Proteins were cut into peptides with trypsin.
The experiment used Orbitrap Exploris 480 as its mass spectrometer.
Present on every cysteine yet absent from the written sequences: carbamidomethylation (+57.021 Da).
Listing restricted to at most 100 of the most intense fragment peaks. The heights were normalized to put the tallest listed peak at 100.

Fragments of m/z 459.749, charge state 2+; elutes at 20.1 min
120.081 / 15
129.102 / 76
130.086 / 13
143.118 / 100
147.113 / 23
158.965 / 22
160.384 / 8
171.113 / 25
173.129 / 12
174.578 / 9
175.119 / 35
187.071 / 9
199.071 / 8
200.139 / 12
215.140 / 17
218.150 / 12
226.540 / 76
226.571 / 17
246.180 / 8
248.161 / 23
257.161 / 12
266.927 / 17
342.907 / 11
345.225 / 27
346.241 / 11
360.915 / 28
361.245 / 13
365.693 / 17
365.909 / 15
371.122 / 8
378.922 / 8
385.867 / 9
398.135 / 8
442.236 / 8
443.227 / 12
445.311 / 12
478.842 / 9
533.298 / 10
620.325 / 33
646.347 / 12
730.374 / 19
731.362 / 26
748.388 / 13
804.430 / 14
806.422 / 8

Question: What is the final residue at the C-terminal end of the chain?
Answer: That is lysine (K).

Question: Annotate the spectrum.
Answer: 147.113 y1 +K, 248.161 y2 +T, 361.245 y3 +L, 533.298 y5 +GD, 620.325 y6 +S, 748.388 y7 +Q, 171.113 b2 +GL, 443.227 b5 +QSG, 129.102 y1-H2O, 130.086 y1-NH3, 730.374 y7-H2O, 731.362 y7-NH3, 365.693 y7-H2O^2, 143.118 a2

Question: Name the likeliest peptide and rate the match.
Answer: GLQSGDLTK - 99%

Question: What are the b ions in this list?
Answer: b2 and b5.